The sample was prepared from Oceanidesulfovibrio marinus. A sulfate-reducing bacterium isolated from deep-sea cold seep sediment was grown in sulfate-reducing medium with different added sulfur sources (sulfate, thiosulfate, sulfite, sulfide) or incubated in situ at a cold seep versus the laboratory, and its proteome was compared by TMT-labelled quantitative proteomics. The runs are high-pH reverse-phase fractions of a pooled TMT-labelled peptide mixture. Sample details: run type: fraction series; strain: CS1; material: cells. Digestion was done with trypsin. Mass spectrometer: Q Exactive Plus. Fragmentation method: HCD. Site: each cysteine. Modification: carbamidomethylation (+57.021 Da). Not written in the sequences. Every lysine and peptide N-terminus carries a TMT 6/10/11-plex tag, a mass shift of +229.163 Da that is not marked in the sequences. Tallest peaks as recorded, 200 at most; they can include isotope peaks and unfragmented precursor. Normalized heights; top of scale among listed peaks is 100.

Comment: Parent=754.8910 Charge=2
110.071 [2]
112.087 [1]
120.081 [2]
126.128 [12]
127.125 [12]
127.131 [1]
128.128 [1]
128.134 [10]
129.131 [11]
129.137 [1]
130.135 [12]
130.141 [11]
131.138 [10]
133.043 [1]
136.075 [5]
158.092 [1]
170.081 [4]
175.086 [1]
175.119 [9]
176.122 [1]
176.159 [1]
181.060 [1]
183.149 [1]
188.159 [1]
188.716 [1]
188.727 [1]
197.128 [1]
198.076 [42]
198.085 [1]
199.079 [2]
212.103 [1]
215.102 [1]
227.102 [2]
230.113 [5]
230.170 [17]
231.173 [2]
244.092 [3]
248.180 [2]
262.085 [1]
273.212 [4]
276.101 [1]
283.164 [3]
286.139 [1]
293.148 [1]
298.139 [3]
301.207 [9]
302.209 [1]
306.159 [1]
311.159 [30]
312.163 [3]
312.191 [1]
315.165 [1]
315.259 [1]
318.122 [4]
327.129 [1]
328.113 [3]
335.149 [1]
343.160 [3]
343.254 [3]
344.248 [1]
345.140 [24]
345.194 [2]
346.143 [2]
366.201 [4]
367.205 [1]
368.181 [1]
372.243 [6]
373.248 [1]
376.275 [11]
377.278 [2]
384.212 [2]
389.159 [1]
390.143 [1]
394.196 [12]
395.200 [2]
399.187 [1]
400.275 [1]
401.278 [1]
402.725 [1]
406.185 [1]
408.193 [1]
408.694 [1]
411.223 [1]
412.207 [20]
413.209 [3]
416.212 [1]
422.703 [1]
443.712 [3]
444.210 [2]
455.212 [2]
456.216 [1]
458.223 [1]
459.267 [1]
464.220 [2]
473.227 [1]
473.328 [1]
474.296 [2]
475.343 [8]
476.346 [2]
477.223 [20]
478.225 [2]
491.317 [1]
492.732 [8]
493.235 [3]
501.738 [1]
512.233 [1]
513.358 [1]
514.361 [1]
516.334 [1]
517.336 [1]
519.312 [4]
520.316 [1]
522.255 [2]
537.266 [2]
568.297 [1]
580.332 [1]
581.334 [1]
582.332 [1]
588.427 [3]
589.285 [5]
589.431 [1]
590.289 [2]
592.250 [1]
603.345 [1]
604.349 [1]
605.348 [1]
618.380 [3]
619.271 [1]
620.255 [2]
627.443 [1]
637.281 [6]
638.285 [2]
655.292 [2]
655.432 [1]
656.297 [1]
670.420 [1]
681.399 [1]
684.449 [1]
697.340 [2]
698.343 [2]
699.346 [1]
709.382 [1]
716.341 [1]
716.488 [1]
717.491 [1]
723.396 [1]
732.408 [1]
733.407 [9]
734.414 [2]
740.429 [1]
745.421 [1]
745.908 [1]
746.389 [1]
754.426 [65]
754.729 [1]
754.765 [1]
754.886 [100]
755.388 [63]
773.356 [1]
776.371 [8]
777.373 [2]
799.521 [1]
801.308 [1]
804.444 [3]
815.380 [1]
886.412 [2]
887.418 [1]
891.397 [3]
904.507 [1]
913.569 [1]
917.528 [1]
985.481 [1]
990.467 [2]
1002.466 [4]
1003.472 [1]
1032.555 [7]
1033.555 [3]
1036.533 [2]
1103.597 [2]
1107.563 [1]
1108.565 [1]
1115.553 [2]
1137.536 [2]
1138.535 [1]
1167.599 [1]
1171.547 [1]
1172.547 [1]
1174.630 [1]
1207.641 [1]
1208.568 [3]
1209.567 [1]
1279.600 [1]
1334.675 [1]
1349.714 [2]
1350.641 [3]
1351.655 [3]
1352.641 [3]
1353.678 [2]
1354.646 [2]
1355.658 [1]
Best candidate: AAFVDAIDAACR (99%)
Modifications: only the fixed ones
Chemical formula: C62[13C]4H106N17[15N]O20S
Monoisotopic mass: 1507.7656 Da
Mass error: +1.2 ppm
Matched intensity: 47%
Cleavages seen: 11 of 11
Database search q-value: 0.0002
Source protein: Pyrroline-5-carboxylate reductase (proC, A0A6P1ZEE9)
Location: 248-259
Precursor neutral mass: 1507.767 Da
Fragment ions:
* 112.087 = immonium R-NH3
* 120.081 = immonium F
* 126.128 = reporter ion
* 127.125 = reporter ion
* 127.131 = reporter ion
* 128.128 = reporter ion
* 128.134 = reporter ion
* 129.131 = reporter ion
* 129.137 = reporter ion
* 130.135 = reporter ion
* 130.141 = reporter ion
* 131.138 = reporter ion
* 133.043 = immonium C(cam)
* 158.092 = y1-NH3
* 175.119 = y1
* 176.122 = y1 isotope
* 230.170 = tag ion
* 231.173 = tag ion isotope
* 273.212 = a1
* 286.139 = internal VDA
* 301.207 = b1
* 302.209 = b1 isotope
* 318.122 = y2-NH3
* 335.149 = y2
* 344.248 = a2
* 372.243 = b2
* 373.248 = b2 isotope
* 389.159 = y3-NH3
* 406.185 = y3
* 477.223 = y4
* 478.225 = y4 isotope
* 491.317 = a3
* 519.312 = b3
* 520.316 = b3 isotope
* 592.250 = y5
* 618.380 = b4
* 733.407 = b5
* 734.414 = b5 isotope
* 754.886 = precursor^2+
* 755.388 = precursor^2+ isotope
* 776.371 = y7
* 777.373 = y7 isotope
* 804.444 = b6
* 891.397 = y8
* 917.528 = b7
* 990.467 = y9
* 1032.555 = b8
* 1033.555 = b8 isotope
* 1103.597 = b9
* 1137.536 = y10
* 1138.535 = y10 isotope
* 1174.630 = b10
* 1208.568 = y11
* 1209.567 = y11 isotope